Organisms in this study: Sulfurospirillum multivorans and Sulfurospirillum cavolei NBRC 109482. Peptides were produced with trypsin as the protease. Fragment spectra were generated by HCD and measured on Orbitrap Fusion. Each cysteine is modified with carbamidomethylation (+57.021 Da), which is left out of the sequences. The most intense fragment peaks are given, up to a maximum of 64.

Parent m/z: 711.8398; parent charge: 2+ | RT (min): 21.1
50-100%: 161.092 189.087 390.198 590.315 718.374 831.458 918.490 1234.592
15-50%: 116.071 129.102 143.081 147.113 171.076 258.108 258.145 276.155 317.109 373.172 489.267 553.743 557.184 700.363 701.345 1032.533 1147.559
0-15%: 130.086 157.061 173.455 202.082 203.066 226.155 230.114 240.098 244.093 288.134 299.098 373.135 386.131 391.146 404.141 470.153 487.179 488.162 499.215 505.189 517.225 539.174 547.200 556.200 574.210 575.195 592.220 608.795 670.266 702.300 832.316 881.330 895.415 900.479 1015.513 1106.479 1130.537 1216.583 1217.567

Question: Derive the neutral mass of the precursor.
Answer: 1421.665 Da, which is the difference m/z − 1.00728 multiplied by 2.

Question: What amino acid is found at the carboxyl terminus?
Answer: Lysine, symbol K.

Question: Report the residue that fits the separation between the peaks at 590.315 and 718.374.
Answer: The observed gap, 128.059, agrees with the residue mass of glutamine (Q), 128.059.

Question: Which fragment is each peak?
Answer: [(129.102, "y1-H2O"), (130.086, "y1-NH3"), (147.113, "y1"), (161.092, "a2"), (171.076, "b2-H2O"), (189.087, "b2"), (202.082, "internal-NS"), (203.066, "internal-SD"), (230.114, "internal-QT"), (244.093, "internal-NE"), (258.108, "b3-H2O"), (258.145, "y2-H2O"), (276.155, "y2"), (299.098, "internal-SDN-H2O"), (317.109, "internal-SDN"), (373.135, "b4-H2O"), (373.172, "y3-NH3"), (390.198, "y3"), (391.146, "b4"), (404.141, "internal-SDNS"), (487.179, "b5-H2O"), (488.162, "b5-NH3"), (489.267, "y4"), (505.189, "b5"), (574.210, "b6-H2O"), (575.195, "b6-NH3"), (590.315, "y5"), (592.220, "b6"), (608.795, "y11-H2O++"), (700.363, "y6-H2O"), (701.345, "y6-NH3"), (718.374, "y6"), (831.458, "y7"), (900.479, "y8-H2O"), (918.490, "y8"), (1015.513, "y9-NH3"), (1032.533, "y9"), (1130.537, "y10-NH3"), (1147.559, "y10"), (1216.583, "y11-H2O"), (1217.567, "y11-NH3"), (1234.592, "y11")]

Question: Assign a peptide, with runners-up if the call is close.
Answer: STSDNSLQTVNEK
Match confidence: 99%

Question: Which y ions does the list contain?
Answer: y1, y2, y3, y4, y5, y6, y7, y8, y9, y10 and y11.

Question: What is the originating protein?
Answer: Outer membrane protein (SMUL_0573, A0AA86ALS1, Sulfurospirillum multivorans), residues 28 to 40.

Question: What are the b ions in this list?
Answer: b2, b4, b5 and b6.

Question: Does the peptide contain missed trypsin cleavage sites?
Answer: The peptide contains none.